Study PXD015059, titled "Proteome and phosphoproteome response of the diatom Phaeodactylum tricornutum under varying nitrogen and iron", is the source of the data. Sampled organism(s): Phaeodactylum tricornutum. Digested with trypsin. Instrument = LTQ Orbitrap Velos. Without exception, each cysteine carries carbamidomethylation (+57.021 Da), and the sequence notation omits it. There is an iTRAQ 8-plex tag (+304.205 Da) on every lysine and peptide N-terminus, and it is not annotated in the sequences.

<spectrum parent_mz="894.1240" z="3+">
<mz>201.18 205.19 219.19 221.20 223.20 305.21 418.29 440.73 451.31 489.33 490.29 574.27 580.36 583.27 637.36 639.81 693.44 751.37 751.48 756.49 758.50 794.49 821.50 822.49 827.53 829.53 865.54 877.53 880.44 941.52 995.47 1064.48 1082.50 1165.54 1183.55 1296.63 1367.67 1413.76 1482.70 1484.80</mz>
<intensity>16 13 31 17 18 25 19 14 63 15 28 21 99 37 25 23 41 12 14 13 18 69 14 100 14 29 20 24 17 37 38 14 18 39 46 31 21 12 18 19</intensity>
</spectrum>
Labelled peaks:
451.31,y1 +K
580.36,y2 +E
693.44,y3 +I
794.49,y4 +T
941.52,y5 +M[+15.9949]
490.29,b2 +GQ
637.36,b3 +F
880.44,b5 +NE
995.47,b6 +D
1082.50,b7 +S
1183.55,b8 +T
1296.63,b9 +L
1367.67,b10 +A
1482.70,b11 +D
877.53,y5-CH4SO
1064.48,b7-H2O
1165.54,b8-H2O
305.21,cleaved tag
Best match: GQFNEDSTLADGSLM[+15.9949]TIEK
Certainty: 0.99
Other candidates: nothing close
Modified residues: oxidation on M15; Chemical formula: C100[13C]14H186N28[15N]2O41S; Matched intensity: 57%; Bonds covered: 14 of 18; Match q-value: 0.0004; Taxon: Phaeodactylum tricornutum; Measured neutral mass: 2679.350 Da; Order not shown by the fragments: G1-Q2, N4-E5, G12-L14